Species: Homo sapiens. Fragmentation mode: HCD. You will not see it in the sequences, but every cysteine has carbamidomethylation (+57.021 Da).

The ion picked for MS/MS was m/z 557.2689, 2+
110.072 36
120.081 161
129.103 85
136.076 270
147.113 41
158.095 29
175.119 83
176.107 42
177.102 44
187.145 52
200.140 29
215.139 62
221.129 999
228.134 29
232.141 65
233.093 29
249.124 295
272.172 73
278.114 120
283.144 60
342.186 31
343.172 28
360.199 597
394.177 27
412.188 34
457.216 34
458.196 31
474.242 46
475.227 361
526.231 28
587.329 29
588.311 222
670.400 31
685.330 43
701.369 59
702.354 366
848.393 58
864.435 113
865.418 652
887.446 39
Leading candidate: TFYNIN(+0.98)QGR
Conf.: secure
Not ruled out: -
Mods: deamidation on N6
Chemical formula: C49H72N14O16
Error: -1.6 ppm
Matched intensity: 84%
Bonds covered: 7 of 8
From protein: Metallophosphoesterase domain-containing protein 1 (MPPED1, O15442)
Location: 59-67
Neutral mass: 1112.523 Da
Fragment ions:
- 120.081: imm(F)
- 136.076: imm(Y)
- 158.095: y1-NH3
- 175.119: y1
- 200.140: NI-CO internal
- 221.129: a2
- 228.134: NI internal
- 232.141: y2
- 249.124: b2
- 278.114: YN internal
- 343.172: y3-NH3
- 360.199: y3
- 394.177: b3-H2O
- 412.188: b3
- 457.216: y4-H2O
- 458.196: y4-NH3
- 475.227: y4
- 526.231: b4
- 588.311: y5
- 685.330: y6-NH3
- 702.354: y6
- 848.393: y7-NH3
- 865.418: y7